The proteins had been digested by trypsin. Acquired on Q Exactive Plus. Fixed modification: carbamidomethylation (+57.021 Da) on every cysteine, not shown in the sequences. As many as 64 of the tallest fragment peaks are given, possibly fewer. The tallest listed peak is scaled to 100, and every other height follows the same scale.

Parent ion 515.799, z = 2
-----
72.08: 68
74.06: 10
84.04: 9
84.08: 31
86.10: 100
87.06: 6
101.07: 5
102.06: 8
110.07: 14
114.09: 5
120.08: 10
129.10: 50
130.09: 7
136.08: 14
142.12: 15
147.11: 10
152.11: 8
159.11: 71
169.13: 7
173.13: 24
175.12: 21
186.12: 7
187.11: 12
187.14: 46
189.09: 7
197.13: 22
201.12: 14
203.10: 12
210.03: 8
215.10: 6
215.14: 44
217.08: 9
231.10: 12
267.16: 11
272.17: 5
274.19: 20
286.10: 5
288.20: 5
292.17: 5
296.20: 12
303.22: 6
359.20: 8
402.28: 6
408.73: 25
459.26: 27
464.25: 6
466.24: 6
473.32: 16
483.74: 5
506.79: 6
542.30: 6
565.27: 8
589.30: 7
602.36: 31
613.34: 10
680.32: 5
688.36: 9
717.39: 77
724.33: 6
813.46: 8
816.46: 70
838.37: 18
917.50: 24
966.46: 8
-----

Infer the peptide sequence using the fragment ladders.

In neutral form, the 2+ precursor at m/z 515.799 has a mass of 1029.583 Da.

y ladder, read from the C-terminal end, beginning with water plus a proton (19.018):
y1 147.11: +128.09 = K
y2 303.22: +156.11 = R
y3 402.28: +99.06 = V
y4 473.32: +71.04 = A
y5 602.36: +129.04 = E
y6 717.39: +115.03 = D
y7 816.46: +99.07 = V
y8 917.50: +101.04 = T
From the final y ion to the full peptide (MH+): 113.09 = L/I

The matched peptide reads LTVDEAVRK and has a calculated mass of 1029.582 Da. The mass differences alone cannot distinguish L from I.

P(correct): 99%
Assigned peaks: [(72.08, "imm. V"), (74.06, "imm. T"), (84.04, "imm. E-H2O"), (84.08, "imm. K-NH3"), (86.10, "imm. L/I"), (102.06, "imm. E"), (129.10, "y1-H2O"), (130.09, "y1-NH3"), (147.11, "y1"), (173.13, "internal-TV-CO"), (187.11, "internal-VD-CO"), (187.14, "a2"), (197.13, "b2-H2O"), (201.12, "internal-TV"), (215.10, "internal-VD"), (215.14, "b2"), (296.20, "b3-H2O"), (303.22, "y2"), (359.20, "y6^2"), (402.28, "y3"), (408.73, "y7^2"), (459.26, "y8^2"), (473.32, "y4"), (506.79, "parent-H2O^2"), (602.36, "y5"), (717.39, "y6"), (816.46, "y7"), (917.50, "y8")]